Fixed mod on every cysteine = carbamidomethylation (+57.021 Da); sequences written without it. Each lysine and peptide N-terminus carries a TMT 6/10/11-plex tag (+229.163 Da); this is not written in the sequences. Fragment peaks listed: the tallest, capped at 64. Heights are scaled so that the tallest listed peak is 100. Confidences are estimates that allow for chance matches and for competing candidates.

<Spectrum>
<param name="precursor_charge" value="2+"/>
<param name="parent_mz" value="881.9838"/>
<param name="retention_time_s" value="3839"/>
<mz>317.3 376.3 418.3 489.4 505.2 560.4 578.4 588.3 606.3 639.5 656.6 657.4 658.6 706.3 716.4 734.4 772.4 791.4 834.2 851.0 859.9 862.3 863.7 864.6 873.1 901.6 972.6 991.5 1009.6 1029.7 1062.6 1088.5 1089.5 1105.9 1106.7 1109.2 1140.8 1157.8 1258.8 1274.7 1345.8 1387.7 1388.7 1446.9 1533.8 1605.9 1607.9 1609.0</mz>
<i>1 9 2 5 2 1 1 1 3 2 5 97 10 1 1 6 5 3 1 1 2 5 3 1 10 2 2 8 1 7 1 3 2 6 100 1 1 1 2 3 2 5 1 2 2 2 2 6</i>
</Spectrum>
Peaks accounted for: [(376.3, "y1 +K"), (489.4, "y2 +L"), (560.4, "y3 +A"), (657.4, "y4 +P"), (772.4, "y5 +D"), (901.6, "y6 +E"), (1029.7, "y8 +GA"), (505.2, "b3 +STS"), (606.3, "b4 +T"), (734.4, "b5 +Q"), (791.4, "b6 +G"), (862.3, "b7 +A"), (991.5, "b8 +E"), (1106.7, "b9 +D"), (1274.7, "b11 +PA"), (1387.7, "b12 +L"), (1088.5, "b9-H2O"), (873.1, "p-H2O 2+"), (658.6, "y4 iso1"), (1388.7, "b12 iso1")]
Shortlist:
  STSTQGAEDPALK	0.99
Calculated monoisotopic mass: 1761.9514 Da; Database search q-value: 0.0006; Protein's organism: Paratrimastix pyriformis; Neutral mass: 1761.953 Da

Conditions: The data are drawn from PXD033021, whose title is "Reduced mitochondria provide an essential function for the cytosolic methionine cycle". Source organism: Paratrimastix pyriformis. The digest was prepared with trypsin. Setup: Orbitrap Fusion, CID. Low-resolution MS/MS; allow 0.5 m/z on fragment masses.